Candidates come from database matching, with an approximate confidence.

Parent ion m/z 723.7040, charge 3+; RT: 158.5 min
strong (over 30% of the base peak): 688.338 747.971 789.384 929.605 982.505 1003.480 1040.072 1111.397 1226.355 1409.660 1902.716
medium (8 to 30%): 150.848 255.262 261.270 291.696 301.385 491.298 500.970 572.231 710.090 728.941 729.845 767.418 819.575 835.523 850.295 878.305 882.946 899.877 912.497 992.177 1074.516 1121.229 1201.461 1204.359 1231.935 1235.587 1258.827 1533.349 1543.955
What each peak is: y2 (491.298), b4 (688.338), y4 (767.418), b5 (789.384), y6 (982.505), b7 (1003.480), b8 (1074.516)
Possible peptides: {"(tmt)-EAEETVDAISQFEDK(tmt)": "almost certain, 99%"}
Modifications: a TMT 6/10/11-plex tag on the N-terminus and a TMT 6/10/11-plex tag on K15
Chemical formula: C88[13C]8H151N19[15N]2O35
Theoretical neutral mass: 2168.0891 Da
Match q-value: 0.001
Protein: Sperm flagellar protein 2 (MGAL_10B022787, A0A8B6BJV7)
Location: 234-248
Precursor neutral mass: 2168.090 Da
Residues the ladder does not order: E1-E4, V6-D7, S10-Q11, F12-E13, D14-K15

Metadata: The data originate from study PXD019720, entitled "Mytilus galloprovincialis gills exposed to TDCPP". The material is from Mytilus galloprovincialis. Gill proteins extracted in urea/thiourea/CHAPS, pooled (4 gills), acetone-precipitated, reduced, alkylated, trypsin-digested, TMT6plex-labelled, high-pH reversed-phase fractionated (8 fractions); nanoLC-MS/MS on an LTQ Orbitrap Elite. Sample conditions: run type: fraction series; material: gills; mixed conditions: control, solvent control (acetone) and TDCPP 10 µg/L at 7 and 28 days; extract: high pH reversed-phase peptide fraction; fraction: fraction 1. Enzyme used for proteolysis: trypsin. Acquired on LTQ Orbitrap Elite.